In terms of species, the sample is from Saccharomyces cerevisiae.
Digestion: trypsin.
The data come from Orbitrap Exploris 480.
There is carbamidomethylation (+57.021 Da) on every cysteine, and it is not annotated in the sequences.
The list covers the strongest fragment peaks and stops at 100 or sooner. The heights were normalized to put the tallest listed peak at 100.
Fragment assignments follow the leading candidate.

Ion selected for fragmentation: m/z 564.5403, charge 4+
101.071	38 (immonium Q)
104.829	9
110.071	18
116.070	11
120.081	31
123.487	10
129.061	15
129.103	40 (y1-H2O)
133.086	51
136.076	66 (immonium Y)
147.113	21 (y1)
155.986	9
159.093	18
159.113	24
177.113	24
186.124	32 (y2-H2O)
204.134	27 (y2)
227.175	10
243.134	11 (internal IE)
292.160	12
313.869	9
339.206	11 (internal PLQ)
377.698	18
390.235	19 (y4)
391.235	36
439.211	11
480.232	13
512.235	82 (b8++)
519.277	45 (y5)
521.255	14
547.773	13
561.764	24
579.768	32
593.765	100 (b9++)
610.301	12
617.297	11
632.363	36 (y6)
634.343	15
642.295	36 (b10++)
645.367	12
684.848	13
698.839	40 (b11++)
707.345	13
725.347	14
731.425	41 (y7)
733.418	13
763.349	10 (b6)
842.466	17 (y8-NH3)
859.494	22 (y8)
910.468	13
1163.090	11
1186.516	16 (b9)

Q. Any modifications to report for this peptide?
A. Yes. The peptide carries the following: oxidation on M1 and oxidation on M8.

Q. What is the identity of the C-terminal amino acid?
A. That is lysine (K).

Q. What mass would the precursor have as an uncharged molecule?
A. 2254.132 Da, where the mass equals 4 times (m/z − 1.00728).

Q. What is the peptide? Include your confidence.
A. M(ox)KDRESIM(ox)YPLQVIESVGK (prob. 99%)

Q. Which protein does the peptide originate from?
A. Small ribosomal subunit protein uS9m (MRPS9, P38120), residues 190 to 208.

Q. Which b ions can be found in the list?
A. b6, b8, b9, b10 and b11.